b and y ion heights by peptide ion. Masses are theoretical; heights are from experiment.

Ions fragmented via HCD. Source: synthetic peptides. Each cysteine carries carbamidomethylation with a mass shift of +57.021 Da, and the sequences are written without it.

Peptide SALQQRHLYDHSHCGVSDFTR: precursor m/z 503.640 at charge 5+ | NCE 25
159.08 11 b2
175.12 8 y1
212.12 13 y3(2+)
269.63 3 y4(2+)
272.16 1 b3
276.17 51 y2
313.15 12 y5(2+)
411.22 3 b7(2+)
423.24 77 y3
450.56 1 b11(3+)
467.76 4 b8(2+)
471.21 2 y8(2+)
525.26 7 b13(3+)
538.26 49 y4
578.60 12 b14(3+)
597.61 100 b15(3+)
606.81 8 b10(2+)
625.29 70 y5
630.63 40 b16(3+)
659.64 8 b17(3+)
675.34 3 b11(2+)
697.99 41 b18(3+)
718.86 2 b12(2+)
781.38 2 y7
787.38 6 b13(2+)
821.44 2 b7
895.91 3 b15(2+)

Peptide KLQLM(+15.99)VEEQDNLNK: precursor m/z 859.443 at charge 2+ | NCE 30
147.11 39 y1
242.19 19 b2
261.16 100 y2
370.24 43 b3
374.24 31 y3
483.33 31 b4
488.28 64 y4
603.31 29 y5
615.81 8 b10(2+)
630.36 7 b5
672.83 6 b11(2+)
729.43 22 b6
731.37 25 y6
795.40 7 y13(2+)
858.48 27 b7
987.52 25 b8
989.45 59 y8
1088.52 55 y9
1115.58 11 b9
1230.60 28 b10
1235.56 29 y10
1344.65 7 b11
1348.64 34 y11
1457.73 21 b12
1476.70 7 y12
1589.78 7 y13

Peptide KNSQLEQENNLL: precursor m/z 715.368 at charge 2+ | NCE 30
132.10 8 y1
243.15 13 b2
245.19 34 y2
330.18 8 b3
350.68 3 b6(2+)
359.23 3 y3
414.71 3 b7(2+)
458.24 20 b4
473.27 2 y4
479.24 8 b8(2+)
536.26 20 b9(2+)
571.32 50 b5
593.28 100 b10(2+)
602.31 2 y5
649.82 83 b11(2+)
700.36 54 b6
730.37 5 y6
828.42 29 b7
859.42 2 y7
957.46 27 b8
972.50 1 y8
1071.51 23 b9
1185.55 49 b10
1298.63 2 b11

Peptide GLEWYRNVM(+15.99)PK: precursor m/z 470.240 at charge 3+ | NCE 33
147.11 17 y1
171.11 34 b2
244.17 89 y2
300.16 3 b3
380.71 7 y6(2+)
391.20 8 y3
462.24 17 y7(2+)
486.23 1 b4
490.27 2 y4
555.28 53 y8(2+)
583.28 1 b9(2+)
604.31 4 y5
619.80 100 y9(2+)
676.34 1 y10(2+)
760.41 2 y6
923.48 4 y7

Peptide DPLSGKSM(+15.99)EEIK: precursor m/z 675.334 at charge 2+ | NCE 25
147.11 4 y1
213.09 4 b2
260.20 8 y2
326.17 5 b3
389.24 1 y3
413.20 5 b4
470.22 1 b5
512.75 4 y9(2+)
518.28 1 y4
545.74 2 b10(2+)
569.29 6 y10(2+)
598.32 2 b6
602.28 1 b11(2+)
617.82 100 y11(2+)
665.32 1 y5
685.35 1 b7
752.35 5 y6
880.44 2 y7
937.47 7 y8
961.43 1 b9
1024.50 11 y9
1090.47 6 b10
1137.58 2 y10
1203.56 3 b11

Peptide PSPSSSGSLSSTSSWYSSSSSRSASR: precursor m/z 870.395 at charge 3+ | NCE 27
175.12 9 y1
185.09 47 b2
506.24 10 y10(2+)
767.85 8 y14(2+)
818.37 18 y15(2+)
861.89 31 y16(2+)
905.40 65 y17(2+)
961.95 23 y18(2+)
1005.46 39 y19(2+)
1033.97 57 y20(2+)
1077.49 66 y21(2+)
1121.00 66 y22(2+)
1164.52 41 y23(2+)
1213.05 100 y24(2+)
1256.56 31 y25(2+)

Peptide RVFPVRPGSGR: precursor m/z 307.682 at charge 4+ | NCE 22
175.12 1 y1
232.14 1 y2
237.13 1 y5(2+)
256.18 36 b2
275.83 15 y8(3+)
315.18 4 y6(2+)
364.71 20 y7(2+)
403.25 11 b3
413.24 100 y8(2+)
473.25 5 y5
486.77 1 y9(2+)

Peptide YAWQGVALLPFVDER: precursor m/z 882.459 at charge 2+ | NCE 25
175.12 2 y1
235.11 2 b2
304.16 8 y2
419.19 7 y3
421.19 12 b3
518.26 1 y4
549.25 10 b4
606.27 8 b5
665.33 3 y5
672.37 4 y12(2+)
705.34 16 b6
762.38 100 y6
765.41 16 y13(2+)
776.37 13 b7
875.46 47 y7
889.46 18 b8
988.55 42 y8
1002.54 20 b9
1059.58 80 y9
1158.65 14 y10
1215.67 60 y11
1343.73 15 y12
1345.73 1 b12
1529.81 1 y13